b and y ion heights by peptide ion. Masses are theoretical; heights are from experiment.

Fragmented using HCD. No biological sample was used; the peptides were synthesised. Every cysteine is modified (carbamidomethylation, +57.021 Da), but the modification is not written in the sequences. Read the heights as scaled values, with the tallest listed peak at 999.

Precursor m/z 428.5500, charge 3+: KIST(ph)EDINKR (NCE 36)
175.119 529 y1+
209.132 30 y3++
242.186 60 b2+
265.674 130 y4++
303.214 280 y2+
323.188 110 y5++
329.218 30 b3+
387.709 40 y6++
417.257 999 y3+
530.341 490 y4+
645.368 549 y5+
754.302 30 b6+
774.410 260 y6+

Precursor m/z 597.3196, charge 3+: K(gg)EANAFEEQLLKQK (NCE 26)
147.113 130 y1+
275.171 100 y2+
314.656 30 b5++
315.221 30 y5++
372.188 140 b2+
379.250 80 y6++
388.190 30 b6++
403.266 170 y3+
443.225 60 b3+
443.771 130 y7++
452.712 50 b7++
508.293 100 y8++
516.350 210 y4+
517.233 60 b8++
557.268 60 b4+
581.262 80 b9++
581.827 70 y9++
617.346 100 y10++
628.305 330 b5+
629.434 180 y5+
637.804 70 b10++
674.367 130 y11++
709.886 999 y12++
757.493 140 y6+
774.407 330 y13++
775.373 210 b6+
822.423 160 b13++
886.536 140 y7+
904.416 170 b7+
1015.578 140 y8+
1033.458 80 b8+
1161.517 40 b9+
1274.601 50 b10+

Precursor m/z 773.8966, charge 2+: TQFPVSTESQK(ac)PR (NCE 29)
230.114 719 b2+
272.172 80 y2+
377.182 180 b3+
442.277 40 y3+
570.336 30 y4+
585.809 320 y10++
657.368 100 y5+
659.344 420 y11++
786.410 70 y6+
887.458 130 y7+
974.490 330 y8+
1073.559 110 y9+
1170.611 999 y10+
1317.680 250 y11+

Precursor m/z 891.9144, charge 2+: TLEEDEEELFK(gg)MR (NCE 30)
175.119 280 y1+
215.139 949 b2+
306.159 500 y2+
344.182 360 b3+
473.224 130 b4+
548.297 729 y3+
588.251 100 b5+
655.806 40 y9++
695.366 999 y4+
717.294 110 b6+
720.327 50 y10++
784.849 120 y11++
808.450 779 y5+
841.391 40 y12++
846.336 80 b7+
937.492 849 y6+
975.379 100 b8+
1066.535 859 y7+
1088.463 30 b9+
1195.578 589 y8+
1310.604 729 y9+
1439.647 639 y10+
1568.690 579 y11+

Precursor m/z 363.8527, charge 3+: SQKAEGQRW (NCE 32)
205.097 80 y1+
216.098 140 b2+
361.198 320 y2+
415.230 90 b4+
437.730 170 y7++
489.257 280 y3+
546.278 999 y4+
675.321 509 y5+
746.358 999 y6+

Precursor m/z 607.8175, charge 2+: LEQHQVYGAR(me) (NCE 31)
189.135 340 y1+
243.134 60 b2+
317.193 190 y3+
371.193 70 b3+
422.725 899 y7++
478.235 569 b8++
480.257 699 y4+
486.754 90 y8++
508.251 210 b4+
551.275 170 y9++
579.325 709 y5+
636.310 210 b5+
707.383 999 y6+
735.378 90 b6+
844.442 719 y7+
955.463 70 b8+
972.501 220 y8+

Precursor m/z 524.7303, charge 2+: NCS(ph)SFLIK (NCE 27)
147.113 999 y1+
260.197 519 y2+
275.081 450 b2+
373.281 230 y3+
442.079 60 b3+
467.709 699 y7++
520.349 170 y4+
607.381 310 y5+
676.180 90 b5+
774.380 500 y6+

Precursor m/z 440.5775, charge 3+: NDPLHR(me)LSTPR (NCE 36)
175.119 80 y1+
230.077 90 b2+
272.172 30 y2+
327.130 10 b3+
372.230 120 y6++
440.759 739 y7++
460.251 50 y4+
497.301 599 y8++
545.828 999 y9++
573.336 70 y5+
603.341 20 y10++

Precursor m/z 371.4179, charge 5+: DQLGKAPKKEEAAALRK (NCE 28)
147.113 266 y1+
208.653 100 y3++
244.093 200 b2+
244.171 233 y4++
279.690 300 y5++
303.214 166 y2+
315.208 300 y6++
339.201 133 y9+++
365.877 33 b10+++
379.730 133 y7++
414.251 866 y11+++
416.298 599 y3+
437.930 599 y12+++
444.251 300 y8++
487.335 999 y4+
499.635 366 y14+++
508.298 300 y9++
548.311 67 b10++
558.372 533 y5+
572.346 100 y10++
620.872 266 y11++
629.409 266 y6+
656.391 100 y12++
758.452 133 y7+
887.495 133 y8+